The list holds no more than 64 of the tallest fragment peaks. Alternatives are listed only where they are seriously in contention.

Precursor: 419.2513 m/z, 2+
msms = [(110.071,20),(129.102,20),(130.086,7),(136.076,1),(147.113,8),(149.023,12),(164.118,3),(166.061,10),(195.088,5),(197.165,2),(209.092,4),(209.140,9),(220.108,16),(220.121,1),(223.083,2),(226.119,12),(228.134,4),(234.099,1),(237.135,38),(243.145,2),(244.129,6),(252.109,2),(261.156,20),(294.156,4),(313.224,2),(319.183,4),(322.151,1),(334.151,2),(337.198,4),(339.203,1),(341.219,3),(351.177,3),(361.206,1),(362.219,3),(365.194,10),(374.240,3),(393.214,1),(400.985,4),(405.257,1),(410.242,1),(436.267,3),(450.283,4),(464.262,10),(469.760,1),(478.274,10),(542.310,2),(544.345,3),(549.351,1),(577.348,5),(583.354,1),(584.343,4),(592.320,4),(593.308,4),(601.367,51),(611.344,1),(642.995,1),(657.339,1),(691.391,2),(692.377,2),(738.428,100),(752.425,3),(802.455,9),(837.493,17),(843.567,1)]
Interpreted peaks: 110.071 imm(H), 129.102 y1-H2O, 130.086 y1-NH3, 147.113 y1, 195.088 int(HG), 209.140 a2, 228.134 int(IN), 237.135 b2, 243.145 y2-H2O, 244.129 y2-NH3, 252.109 int(HGG), 261.156 y2, 294.156 b3, 341.219 int(LIN), 351.177 b4, 361.206 y7-NH3++, 365.194 int(HGGL), 374.240 y3, 410.242 precursor-H2O++, 436.267 a5, 464.262 b5, 544.345 y5, 549.351 a6, 577.348 b6, 584.343 y6-NH3, 601.367 y6, 691.391 b7, 738.428 y7, 837.493 precursor
Peptide: VHGGLINK (60%) or VHGGILNK (35%)
I/L variants: identical fragment masses.

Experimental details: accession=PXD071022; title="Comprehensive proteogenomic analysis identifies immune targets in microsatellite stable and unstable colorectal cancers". Sample source (organism): Homo sapiens. Recorded for this sample: material: primary tumor tissue (sigmoid colon); clinical group: colon adenocarcinoma; extract: HLA class I peptides (W6/32 immunoprecipitation). No protease was added before measurement. Data were collected on Orbitrap Ascend.